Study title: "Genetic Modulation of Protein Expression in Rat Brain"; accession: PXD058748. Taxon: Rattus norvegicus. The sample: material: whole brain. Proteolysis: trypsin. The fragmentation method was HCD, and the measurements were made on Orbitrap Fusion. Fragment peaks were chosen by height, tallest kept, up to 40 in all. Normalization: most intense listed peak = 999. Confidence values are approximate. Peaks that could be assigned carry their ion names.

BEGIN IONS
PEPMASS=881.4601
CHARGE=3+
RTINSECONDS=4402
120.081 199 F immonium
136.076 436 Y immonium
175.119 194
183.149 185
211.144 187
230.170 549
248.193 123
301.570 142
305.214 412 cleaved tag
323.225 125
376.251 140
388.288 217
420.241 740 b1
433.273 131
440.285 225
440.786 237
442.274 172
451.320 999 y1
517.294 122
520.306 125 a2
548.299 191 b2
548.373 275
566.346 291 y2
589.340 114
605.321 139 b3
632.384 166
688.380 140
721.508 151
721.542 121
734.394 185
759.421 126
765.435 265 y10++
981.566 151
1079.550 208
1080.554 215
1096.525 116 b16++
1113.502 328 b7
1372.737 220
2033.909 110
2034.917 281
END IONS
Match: [TMTpro]-DQGTYEDYVEGLRVFDK[TMTpro]
Certainty: 0.90
Mods: a TMTpro tag on the N-terminus and a TMTpro tag on K17
Formula: C106[13C]14H182N24[15N]4O38
Mass error: +2.4 ppm
Backbone bonds with an ion: 6 of 16
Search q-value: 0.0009
Observed mass: 2641.358 Da
Order taken from the database: T4-D7, Y8-F15